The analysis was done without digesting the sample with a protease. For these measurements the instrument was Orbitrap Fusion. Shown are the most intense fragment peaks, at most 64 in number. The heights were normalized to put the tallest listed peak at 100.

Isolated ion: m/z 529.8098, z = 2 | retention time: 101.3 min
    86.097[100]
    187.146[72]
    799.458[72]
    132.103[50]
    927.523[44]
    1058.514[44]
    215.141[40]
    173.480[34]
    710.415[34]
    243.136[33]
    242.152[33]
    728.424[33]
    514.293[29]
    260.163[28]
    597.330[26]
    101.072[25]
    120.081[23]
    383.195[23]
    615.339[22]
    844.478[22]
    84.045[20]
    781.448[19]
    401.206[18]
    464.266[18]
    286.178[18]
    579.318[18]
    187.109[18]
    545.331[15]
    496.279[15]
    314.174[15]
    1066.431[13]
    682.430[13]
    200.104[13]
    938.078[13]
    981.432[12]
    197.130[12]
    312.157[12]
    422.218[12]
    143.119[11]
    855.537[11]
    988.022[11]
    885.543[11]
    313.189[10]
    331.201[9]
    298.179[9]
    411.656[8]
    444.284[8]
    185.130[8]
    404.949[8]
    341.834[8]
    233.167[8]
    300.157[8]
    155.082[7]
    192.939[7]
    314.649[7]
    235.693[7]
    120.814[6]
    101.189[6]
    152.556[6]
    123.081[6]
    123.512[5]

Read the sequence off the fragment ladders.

The precursor's neutral mass is 1057.605 Da, given m/z 529.8098 and charge 2+.

Here is the y series, read from the C-terminus and starting from water plus a proton (19.018):
y1 132.103: +113.085 = L/I
y2 260.163: +128.060 = Q
y3 331.201: +71.038 = A
y4 444.284: +113.083 = L/I
y5 545.331: +101.047 = T
y 844.478: +299.147 = possibly L/I + W (order not shown)
MH+ exceeds the last y ion by 214.13, corresponding to possibly L/I + T (order not shown)

With a proton (1.007) as the starting point, the b ladder from the N-terminus reads:
b2 215.141: +214.134 = possibly L/I + T (order not shown)
b3 286.178: +71.037 = A
b4 401.206: +115.028 = D
b5 514.293: +113.087 = L/I
b6 615.339: +101.046 = T
b7 728.424: +113.085 = L/I
b8 799.458: +71.034 = A
b9 927.523: +128.065 = Q
What is left from the last b ion to MH+ less water: 113.08 = L/I

The steps fix [gap 214.134]ADLTLAQL, where a mass stands for residues that they leave open. L stands for leucine or isoleucine, which have the same mass.

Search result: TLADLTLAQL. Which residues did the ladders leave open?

214.134 = TL (calculated 214.132)
The whole peptide comes to 1057.602 Da, against 1057.605 measured.

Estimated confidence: 99%
Ion assignments: 84.05 [Q-NH3 immonium]; 86.10 [L/I immonium]; 101.07 [Q immonium]; 132.10 [y1]; 185.13 [int(LA)]; 187.15 [a2]; 197.13 [b2-H2O]; 200.10 [int(AQ)]; 215.14 [b2]; 242.15 [y2-H2O]; 243.14 [y2-NH3]; 260.16 [y2]; 286.18 [b3]; 300.16 [int(LAD)]; 313.19 [y3-H2O]; 314.17 [y3-NH3]; 331.20 [y3]; 383.20 [b4-H2O]; 401.21 [b4]; 444.28 [y4]; 496.28 [b5-H2O]; 514.29 [b5]; 545.33 [y5]; 597.33 [b6-H2O]; 615.34 [b6]; 710.42 [b7-H2O]; 728.42 [b7]; 781.45 [b8-H2O]; 799.46 [b8]; 844.48 [y8]; 927.52 [b9]